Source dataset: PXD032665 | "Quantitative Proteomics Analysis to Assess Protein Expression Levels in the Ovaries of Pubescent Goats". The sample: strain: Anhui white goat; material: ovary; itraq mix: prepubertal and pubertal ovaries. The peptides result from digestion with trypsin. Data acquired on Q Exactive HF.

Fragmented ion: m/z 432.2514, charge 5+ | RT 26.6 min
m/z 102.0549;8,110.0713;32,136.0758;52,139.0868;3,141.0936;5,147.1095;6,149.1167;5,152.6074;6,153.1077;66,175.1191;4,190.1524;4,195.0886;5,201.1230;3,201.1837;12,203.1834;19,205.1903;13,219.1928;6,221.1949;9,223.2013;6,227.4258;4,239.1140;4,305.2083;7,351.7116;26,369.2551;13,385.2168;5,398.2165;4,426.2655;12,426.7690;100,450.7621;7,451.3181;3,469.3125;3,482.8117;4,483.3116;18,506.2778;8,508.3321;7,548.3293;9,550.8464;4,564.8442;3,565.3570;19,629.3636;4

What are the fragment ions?
451.32 -> y1+, 508.33 -> y2+, 565.36 -> y3+, 351.71 -> y4++, 450.76 -> y6++, 398.22 -> y8+++, 369.26 -> b1++, 426.77 -> b2++, 483.31 -> b3++, 564.84 -> b4++, 629.36 -> b5++, 548.33 -> y3-NH3+, 506.28 -> y7-H2O++, 239.11 -> internal TH, 102.05 -> E immonium, 110.07 -> H immonium, 136.08 -> Y immonium, 305.21 -> whole tag

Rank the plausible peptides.
[iTRAQ8plex]-K[iTRAQ8plex]DLYEPTHGGK[iTRAQ8plex] (confidence 99%)

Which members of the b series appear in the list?
b1, b2, b3, b4 and b5.

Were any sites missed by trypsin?
The chain stayed uncut after K1, which makes 1.

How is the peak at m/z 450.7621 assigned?
The peak at m/z 450.7621 is assigned to y6++, which represents the last 6 residues (PTHGGK), charge 2+.